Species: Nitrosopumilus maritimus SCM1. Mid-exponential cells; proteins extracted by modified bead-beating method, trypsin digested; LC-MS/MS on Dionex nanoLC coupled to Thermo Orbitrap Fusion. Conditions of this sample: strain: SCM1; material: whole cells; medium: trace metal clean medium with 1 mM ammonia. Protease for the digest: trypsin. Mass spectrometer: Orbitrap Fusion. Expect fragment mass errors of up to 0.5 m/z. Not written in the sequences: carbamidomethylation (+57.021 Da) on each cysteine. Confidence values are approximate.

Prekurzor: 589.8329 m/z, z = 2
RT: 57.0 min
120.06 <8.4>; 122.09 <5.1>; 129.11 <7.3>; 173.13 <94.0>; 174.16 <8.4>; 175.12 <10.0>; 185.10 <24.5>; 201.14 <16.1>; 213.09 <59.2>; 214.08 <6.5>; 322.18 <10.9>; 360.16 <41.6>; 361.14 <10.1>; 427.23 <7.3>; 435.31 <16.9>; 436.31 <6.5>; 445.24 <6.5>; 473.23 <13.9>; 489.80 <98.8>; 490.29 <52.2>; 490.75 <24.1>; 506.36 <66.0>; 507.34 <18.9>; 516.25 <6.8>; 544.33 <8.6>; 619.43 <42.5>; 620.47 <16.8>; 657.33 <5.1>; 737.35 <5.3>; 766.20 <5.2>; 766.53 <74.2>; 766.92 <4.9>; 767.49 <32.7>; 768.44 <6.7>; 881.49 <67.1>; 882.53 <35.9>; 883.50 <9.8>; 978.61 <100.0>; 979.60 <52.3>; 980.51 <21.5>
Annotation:
120.06  immonium F
173.13  a2
175.12  y1
201.14  b2
322.18  y2
435.31  y3
436.31  y3+i
489.80  y8^2
506.36  y4
507.34  y4+i
619.43  y5
620.47  y5+i
766.53  y6
881.49  y7
882.53  y7+i
978.61  y8
979.60  y8+i
Top hit: SLPDFLAIFR [very strong]
Mods: none; Chemical formula: C57H87N13O14; Share of listed intensity explained: 66%; Bonds covered: 8 of 9; Protein match: Dehydrogenase (Flavoprotein)-like protein (Nmar_0359, A9A471); Residues: 299-308; Taxon: Nitrosopumilus maritimus; Measured neutral mass: 1177.651 Da